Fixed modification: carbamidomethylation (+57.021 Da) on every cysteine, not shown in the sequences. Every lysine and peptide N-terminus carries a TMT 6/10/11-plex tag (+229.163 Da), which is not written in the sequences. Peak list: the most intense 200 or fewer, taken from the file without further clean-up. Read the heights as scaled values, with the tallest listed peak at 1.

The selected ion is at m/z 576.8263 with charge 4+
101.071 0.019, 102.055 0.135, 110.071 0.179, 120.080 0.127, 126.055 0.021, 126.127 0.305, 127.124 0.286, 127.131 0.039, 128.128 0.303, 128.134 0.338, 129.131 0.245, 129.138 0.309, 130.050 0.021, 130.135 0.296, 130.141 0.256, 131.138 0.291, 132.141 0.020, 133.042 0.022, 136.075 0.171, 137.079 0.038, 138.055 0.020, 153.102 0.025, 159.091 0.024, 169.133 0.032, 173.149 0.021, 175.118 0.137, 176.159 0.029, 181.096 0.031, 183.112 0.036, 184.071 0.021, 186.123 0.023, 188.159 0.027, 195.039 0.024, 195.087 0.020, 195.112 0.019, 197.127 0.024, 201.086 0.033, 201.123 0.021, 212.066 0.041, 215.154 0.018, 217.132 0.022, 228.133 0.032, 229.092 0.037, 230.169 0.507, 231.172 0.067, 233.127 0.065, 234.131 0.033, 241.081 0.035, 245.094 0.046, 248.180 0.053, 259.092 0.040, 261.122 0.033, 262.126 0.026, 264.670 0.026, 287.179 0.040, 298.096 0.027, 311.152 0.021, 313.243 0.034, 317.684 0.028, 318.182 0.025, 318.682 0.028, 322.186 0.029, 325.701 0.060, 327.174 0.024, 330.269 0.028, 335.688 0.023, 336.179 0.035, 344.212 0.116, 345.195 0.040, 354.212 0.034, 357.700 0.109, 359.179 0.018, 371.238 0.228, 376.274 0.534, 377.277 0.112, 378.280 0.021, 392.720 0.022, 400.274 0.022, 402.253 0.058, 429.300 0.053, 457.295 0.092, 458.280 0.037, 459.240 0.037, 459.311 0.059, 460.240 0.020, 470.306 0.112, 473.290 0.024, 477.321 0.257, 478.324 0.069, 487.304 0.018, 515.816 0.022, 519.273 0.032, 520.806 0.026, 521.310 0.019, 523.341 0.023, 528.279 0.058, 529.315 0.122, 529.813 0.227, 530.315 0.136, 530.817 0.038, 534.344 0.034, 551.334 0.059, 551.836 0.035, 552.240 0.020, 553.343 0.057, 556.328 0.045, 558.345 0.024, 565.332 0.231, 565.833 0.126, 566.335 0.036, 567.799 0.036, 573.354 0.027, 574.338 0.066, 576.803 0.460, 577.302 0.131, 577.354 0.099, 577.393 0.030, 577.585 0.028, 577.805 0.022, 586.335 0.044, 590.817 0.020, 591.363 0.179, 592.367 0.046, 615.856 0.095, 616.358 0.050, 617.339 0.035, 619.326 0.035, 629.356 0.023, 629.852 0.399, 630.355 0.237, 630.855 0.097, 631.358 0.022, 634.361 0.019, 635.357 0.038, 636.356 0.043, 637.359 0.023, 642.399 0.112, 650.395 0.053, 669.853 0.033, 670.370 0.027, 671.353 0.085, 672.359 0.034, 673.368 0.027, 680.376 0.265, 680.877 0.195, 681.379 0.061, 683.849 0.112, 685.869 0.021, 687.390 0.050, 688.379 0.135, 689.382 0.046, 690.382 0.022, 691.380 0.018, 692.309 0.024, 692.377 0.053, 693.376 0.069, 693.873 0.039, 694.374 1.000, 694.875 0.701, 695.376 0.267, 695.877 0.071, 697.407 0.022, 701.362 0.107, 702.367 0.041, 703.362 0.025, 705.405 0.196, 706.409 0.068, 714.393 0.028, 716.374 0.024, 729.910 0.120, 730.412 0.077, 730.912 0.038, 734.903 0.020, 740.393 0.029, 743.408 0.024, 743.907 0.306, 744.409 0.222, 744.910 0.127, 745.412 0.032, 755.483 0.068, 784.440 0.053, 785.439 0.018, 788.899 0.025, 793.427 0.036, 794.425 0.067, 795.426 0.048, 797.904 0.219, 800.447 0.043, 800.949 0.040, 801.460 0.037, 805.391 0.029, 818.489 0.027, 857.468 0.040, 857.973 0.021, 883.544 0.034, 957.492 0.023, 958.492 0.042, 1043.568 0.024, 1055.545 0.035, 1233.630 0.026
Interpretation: NIEDKAEEVINNTK, 99%
Mods: only the fixed ones; Elemental formula: C91[13C]12H173N22[15N]3O33; Backbone bonds with an ion: 13 of 13; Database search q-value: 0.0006; Taxon: Mus musculus
Peaks accounted for:
mz,ion
694.374,b8++
694.875,b8++ isotope
376.274,y1
230.169,intact tag
629.852,b7++
128.134,reporter ion
129.138,reporter ion
743.907,b9++
126.127,reporter ion
128.128,reporter ion
130.135,reporter ion
131.138,reporter ion
127.124,reporter ion
695.376,b8++ 2nd isotope
477.321,y2
130.141,reporter ion
129.131,reporter ion
630.355,b7++ isotope
565.332,b6++
529.813,b5++
744.409,b9++ isotope
705.405,y4
591.363,y3
530.315,b5++ isotope
688.379,y4-NH3
102.055,imm(E)
744.910,b9++ 2nd isotope
565.833,b6++ isotope
344.212,b1
377.277,y1 isotope
701.362,b4
630.855,b7++ 2nd isotope
457.295,b2
695.877,b8++ 3rd isotope
478.324,y2 isotope
706.409,y4 isotope
231.172,intact tag isotope
574.338,y3-NH3
459.311,y2-H2O
429.300,a2
687.390,y4-H2O
689.382,y4-NH3 isotope
592.367,y3 isotope
556.328,b6-H2O++
586.335,b3
800.447,b10++
702.367,b4 isotope
857.468,b11++
800.949,b10++ isotope
287.179,y3-H2O++
259.092,int. EE
127.131,reporter ion
530.817,b5++ 2nd isotope
229.092,int. NN
566.335,b6++ 2nd isotope
241.081,int. EE-H2O
201.086,int. AE
228.133,int. IN
745.412,b9++ 3rd isotope
573.354,y3-H2O
818.489,y5
673.368,a4
520.806,b5-H2O++
558.345,a3
473.290,int. DK
690.382,y4-NH3 2nd isotope
631.358,b7++ 3rd isotope
857.973,b11++ isotope
378.280,y1 2nd isotope
132.141,reporter ion isotope
734.903,b9-H2O++
521.310,b5-H2O++ isotope
691.380,y4-NH3 3rd isotope

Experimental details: The biological source of the sample is Mus musculus. Proteins were proteolysed with trypsin. Setup: Q Exactive Plus, HCD.